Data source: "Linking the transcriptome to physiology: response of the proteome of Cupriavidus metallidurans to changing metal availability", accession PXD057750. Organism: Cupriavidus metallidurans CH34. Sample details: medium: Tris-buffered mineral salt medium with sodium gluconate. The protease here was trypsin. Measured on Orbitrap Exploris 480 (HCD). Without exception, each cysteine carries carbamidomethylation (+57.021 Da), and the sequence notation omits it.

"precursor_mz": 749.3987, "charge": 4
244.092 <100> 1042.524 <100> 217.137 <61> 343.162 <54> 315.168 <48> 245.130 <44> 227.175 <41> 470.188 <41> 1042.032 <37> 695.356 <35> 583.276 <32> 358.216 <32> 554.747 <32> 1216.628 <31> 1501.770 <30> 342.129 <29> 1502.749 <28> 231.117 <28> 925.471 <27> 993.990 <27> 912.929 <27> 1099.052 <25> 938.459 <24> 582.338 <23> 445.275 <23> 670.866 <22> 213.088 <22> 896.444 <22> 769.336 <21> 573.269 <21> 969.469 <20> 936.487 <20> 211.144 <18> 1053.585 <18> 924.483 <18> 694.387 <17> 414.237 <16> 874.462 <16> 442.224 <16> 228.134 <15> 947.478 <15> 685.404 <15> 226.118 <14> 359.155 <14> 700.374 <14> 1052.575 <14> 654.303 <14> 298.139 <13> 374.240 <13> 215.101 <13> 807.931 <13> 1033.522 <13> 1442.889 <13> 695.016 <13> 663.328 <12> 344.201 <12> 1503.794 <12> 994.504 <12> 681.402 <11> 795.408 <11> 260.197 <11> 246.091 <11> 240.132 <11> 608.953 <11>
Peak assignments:
244.092 → b3
260.197 → y2
315.168 → a4
342.129 → internal-PDE
343.162 → b4
344.201 → internal-VMI
358.216 → internal-MIL
374.240 → y3
414.237 → a5
442.224 → b5
445.275 → y4
470.188 → internal-PDEQ
573.269 → b6
582.338 → y5
583.276 → internal-PDEQI
681.402 → y6
695.016 → y18^3
874.462 → b24^3
924.483 → y8
1033.522 → y18-17^2
1042.032 → y18^2
1052.575 → y9
1053.585 → y9 isotope
Peptide: GADVVMILLPDEQIADVYKNEVHANIK
Assignment confidence: 90%
Elemental formula: C133H216N34O42S | Calculated mass: 2993.5532 Da | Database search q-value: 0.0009 | Protein match: Ketol-acid reductoisomerase (NADP(+)) (ilvC, Q1LPX7) | Protein positions: 72-98 | Taxon: Cupriavidus metallidurans | Residues the ladder does not order: G1-D3, P10-Y18, N20-E21, I26-K27